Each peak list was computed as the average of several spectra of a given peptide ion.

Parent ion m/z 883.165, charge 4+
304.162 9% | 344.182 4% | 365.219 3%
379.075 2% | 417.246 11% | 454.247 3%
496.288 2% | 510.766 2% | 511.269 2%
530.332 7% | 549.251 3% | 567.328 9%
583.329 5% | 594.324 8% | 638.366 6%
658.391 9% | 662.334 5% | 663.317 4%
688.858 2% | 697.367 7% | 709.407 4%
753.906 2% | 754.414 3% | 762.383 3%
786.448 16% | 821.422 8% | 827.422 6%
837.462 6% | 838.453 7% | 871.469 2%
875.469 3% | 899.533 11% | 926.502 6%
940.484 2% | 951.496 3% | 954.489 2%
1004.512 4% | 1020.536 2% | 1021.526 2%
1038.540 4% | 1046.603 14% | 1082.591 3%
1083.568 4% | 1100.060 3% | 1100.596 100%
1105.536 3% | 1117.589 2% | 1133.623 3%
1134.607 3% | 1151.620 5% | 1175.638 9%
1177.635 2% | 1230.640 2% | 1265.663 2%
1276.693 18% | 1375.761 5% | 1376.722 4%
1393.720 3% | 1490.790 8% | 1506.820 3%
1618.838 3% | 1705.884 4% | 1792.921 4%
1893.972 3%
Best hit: NSLNQLSEQC[Carbamidomethyl]GEEFTSSQDVTEFLQQLLER
Probability correct: 0.99
Modified residues: carbamidomethylation on C10; Elemental formula: C148H233N41O57S; Calculated monoisotopic mass: 3528.6315 Da; Explained intensity: 32%; Bond coverage: 15 of 29; Order not fixed by the main ion series: N1-F14, E29-R30
Ions assigned: 304.162 (y2), 417.246 (y3), 530.332 (y4), 658.391 (y5), 786.448 (y6), 899.533 (y7), 1046.603 (y8), 1175.638 (y9), 1276.693 (y10), 1375.761 (y11), 1490.790 (y12), 1618.838 (y13), 1705.884 (y14), 1792.921 (y15), 1893.972 (y16)

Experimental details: Species sampled: Escherichia coli. The method of fragmentation was HCD.